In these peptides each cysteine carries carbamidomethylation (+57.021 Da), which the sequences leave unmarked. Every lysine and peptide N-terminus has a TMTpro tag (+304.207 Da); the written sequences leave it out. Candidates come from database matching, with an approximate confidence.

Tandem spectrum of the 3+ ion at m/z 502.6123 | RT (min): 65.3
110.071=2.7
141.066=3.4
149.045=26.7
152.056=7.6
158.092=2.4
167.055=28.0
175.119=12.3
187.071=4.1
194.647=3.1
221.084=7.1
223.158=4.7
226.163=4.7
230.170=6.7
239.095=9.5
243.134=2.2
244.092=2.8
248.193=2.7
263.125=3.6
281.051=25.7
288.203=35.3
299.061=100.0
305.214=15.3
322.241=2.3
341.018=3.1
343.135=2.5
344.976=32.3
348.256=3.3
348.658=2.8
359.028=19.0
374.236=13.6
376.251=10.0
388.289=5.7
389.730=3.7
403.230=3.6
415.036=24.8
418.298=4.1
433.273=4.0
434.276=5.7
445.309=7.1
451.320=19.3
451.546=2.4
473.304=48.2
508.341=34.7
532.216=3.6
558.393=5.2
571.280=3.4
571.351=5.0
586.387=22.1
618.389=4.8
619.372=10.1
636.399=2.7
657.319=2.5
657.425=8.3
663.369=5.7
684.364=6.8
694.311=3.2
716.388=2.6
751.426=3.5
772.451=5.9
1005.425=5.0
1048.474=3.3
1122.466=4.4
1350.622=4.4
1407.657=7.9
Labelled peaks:
  451.320 y1
  226.163 y1 2+
  508.341 y2
  636.399 y3
  751.426 y4
  571.280 b2
  684.364 b3
  618.389 y3-H2O
  619.372 y3-NH3
  473.304 b2-H3PO4
  586.387 b3-H3PO4
  657.425 b4-H3PO4
  772.451 b5-H3PO4
  305.214 cleaved tag
Sequence: S(+79.97)VLADQGK
Conf.: 0.99
Competing matches: -
Modifications: phosphorylation on S1
Elemental formula: C50[13C]14H111N12[15N]4O22P
Theoretical neutral mass: 1504.8148 Da
Share of listed intensity explained: 28%
Protein's organism: Mus musculus
Neutral mass: 1504.815 Da
Order not fixed by the main ion series: S1-V2

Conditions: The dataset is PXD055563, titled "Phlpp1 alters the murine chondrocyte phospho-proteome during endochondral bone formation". The specimen is from Mus musculus. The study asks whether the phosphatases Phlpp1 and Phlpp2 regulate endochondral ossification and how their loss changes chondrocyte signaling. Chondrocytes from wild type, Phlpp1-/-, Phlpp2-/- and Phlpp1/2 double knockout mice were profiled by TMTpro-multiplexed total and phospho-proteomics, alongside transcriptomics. Sample details: material: chondrocytes; extract: phosphopeptide enriched (Fe-NTA); fraction: 07. Proteolysis was carried out with trypsin. Which instrument? Orbitrap Fusion Lumos.